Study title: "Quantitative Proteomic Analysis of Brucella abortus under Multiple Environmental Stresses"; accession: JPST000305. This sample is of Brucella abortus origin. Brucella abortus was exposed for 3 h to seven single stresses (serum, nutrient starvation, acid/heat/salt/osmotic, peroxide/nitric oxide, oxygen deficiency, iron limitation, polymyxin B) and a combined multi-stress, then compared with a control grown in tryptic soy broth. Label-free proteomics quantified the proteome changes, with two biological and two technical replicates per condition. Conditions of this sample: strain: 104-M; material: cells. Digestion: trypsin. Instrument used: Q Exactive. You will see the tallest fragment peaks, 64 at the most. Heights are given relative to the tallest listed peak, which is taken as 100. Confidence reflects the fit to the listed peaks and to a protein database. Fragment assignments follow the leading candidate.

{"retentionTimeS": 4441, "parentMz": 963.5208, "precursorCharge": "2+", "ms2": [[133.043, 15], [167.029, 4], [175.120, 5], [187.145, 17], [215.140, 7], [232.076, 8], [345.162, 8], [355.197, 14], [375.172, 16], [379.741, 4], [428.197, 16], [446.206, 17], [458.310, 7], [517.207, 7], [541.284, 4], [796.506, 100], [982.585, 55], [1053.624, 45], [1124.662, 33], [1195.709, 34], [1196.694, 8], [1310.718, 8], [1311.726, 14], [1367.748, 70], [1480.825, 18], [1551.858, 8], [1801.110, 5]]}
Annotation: 133.043: immonium C(cam), 175.120: y1, 187.145: a2, 215.140: b2, 232.076: int C(+57.02)A, 345.162: int IC(+57.02)A, 375.172: b3, 428.197: b4-H2O, 446.206: b4, 458.310: y4, 541.284: b5-H2O, 796.506: y7, 982.585: y8, 1053.624: y9, 1124.662: y10, 1195.709: y11, 1310.718: y12, 1367.748: y13, 1480.825: y14, 1551.858: y15
Possible peptides:
1. TIC(+57.02)ALGDAAAWPIQGLIR | 0.99
Chemical formula: C86H140N24O24S | Calculated mass: 1925.0193 Da | Bonds covered: 12 of 17 | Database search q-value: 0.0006 | From protein: NADH-quinone oxidoreductase subunit F (nuoF, Q57DU6) | Position in protein: 389-406 | Taxon: Brucella abortus | Residues the ladder does not order: T1-I2, P12-Q14, G15-I17